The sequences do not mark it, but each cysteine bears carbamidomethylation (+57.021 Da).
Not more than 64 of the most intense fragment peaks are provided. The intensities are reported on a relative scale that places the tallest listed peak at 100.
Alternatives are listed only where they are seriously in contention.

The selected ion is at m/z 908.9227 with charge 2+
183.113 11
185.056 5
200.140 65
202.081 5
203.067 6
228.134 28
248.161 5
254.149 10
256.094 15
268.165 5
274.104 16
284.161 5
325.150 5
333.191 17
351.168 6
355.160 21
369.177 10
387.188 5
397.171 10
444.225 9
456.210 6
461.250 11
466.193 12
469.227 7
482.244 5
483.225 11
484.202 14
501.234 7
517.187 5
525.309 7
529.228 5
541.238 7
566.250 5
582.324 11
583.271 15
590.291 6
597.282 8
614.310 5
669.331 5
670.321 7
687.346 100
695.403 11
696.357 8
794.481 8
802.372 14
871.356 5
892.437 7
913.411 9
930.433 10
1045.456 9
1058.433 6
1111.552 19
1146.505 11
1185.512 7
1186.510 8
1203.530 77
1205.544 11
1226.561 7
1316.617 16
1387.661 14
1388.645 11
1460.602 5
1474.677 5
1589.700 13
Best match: NLN[Deamidated]SAIGTDQDPEQWK - 0.99
Mods: deamidation on N3; Formula: C77H117N21O30; Theoretical neutral mass: 1815.8275 Da; Precursor error: +1.8 ppm; Intensity explained: 70%; Cleavages seen: 13 of 15; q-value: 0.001; Observed mass: 1815.831 Da; Residues the ladder does not order: N1-L2, W15-K16
Ion assignments:
185.056 internal N[Deamidated]S-H2O
200.140 a2+
203.067 internal N[Deamidated]S
228.134 b2+
256.094 internal N[Deamidated]SA-H2O
274.104 internal N[Deamidated]SA
325.150 b3-H2O+
333.191 y2+
355.160 internal PEQ
387.188 internal LN[Deamidated]SA
444.225 y3-NH3+
461.250 y3+
483.225 b5-H2O+
484.202 b5-NH3+
501.234 b5+
541.238 internal PEQW
590.291 y4+
597.282 b6-NH3+
614.310 b6+
669.331 y5-H2O+
670.321 y5-NH3+
687.346 y5+
802.372 y6+
913.411 y7-NH3+
930.433 y7+
1045.456 y8+
1146.505 y9+
1185.512 y10-H2O+
1186.510 y10-NH3+
1203.530 y10+
1316.617 y11+
1387.661 y12+
1474.677 y13+
1589.700 y14+

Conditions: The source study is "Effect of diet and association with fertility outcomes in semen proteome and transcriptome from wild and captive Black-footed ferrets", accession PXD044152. Origin (species): Mustela nigripes. Semen from wild and captive black-footed ferrets kept on different diets (wild prairie dog diet, control horsemeat diet, vitamin E supplemented diet, carcass diet) was profiled by proteomics and transcriptomics to explore links between diet, captivity and fertility. For proteomics, semen from animals of the same diet group was pooled because protein amounts were small. Sample conditions: material: semen (pooled by diet group); method: C18 nanoLC 60 min, Orbitrap Exploris 480, data-dependent acquisition. The digestion used trypsin.